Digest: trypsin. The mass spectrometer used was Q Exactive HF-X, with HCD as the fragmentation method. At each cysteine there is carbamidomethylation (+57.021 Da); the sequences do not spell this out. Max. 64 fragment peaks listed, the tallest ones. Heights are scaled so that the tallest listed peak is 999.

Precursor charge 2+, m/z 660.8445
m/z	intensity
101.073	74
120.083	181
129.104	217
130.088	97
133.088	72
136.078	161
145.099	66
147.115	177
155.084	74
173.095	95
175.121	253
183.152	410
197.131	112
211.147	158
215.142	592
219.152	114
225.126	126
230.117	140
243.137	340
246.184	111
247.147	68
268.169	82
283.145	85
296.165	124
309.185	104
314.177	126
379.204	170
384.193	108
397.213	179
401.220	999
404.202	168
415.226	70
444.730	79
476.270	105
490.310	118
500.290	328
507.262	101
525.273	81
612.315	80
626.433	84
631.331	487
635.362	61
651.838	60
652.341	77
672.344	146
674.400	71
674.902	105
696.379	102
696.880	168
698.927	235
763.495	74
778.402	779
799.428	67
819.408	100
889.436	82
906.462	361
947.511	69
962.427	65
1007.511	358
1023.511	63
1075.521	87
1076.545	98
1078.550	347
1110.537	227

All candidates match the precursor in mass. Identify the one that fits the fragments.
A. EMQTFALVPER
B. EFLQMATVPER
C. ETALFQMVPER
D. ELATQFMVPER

ELATQFMVPER (D).

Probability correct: 0.99
Identified fragments:
101.07 imm. Q
120.08 imm. F
145.10 int. AT-CO
155.08 int. AT-H2O
173.10 int. AT
175.12 y1
197.13 int. VP
215.14 a2
225.13 b2-H2O
230.12 int. TQ
243.14 b2
296.17 b3-H2O
314.18 b3
384.19 y3-NH3
397.21 b4-H2O
401.22 y3
415.23 b4
444.73 y7-H2O 2+
500.29 y4
525.27 b5-H2O
631.33 y5
651.84 precursor-H2O 2+
652.34 precursor-H2O 2+ isotope
672.34 b6-H2O
778.40 y6
889.44 y7-NH3
906.46 y7
1007.51 y8
1078.55 y9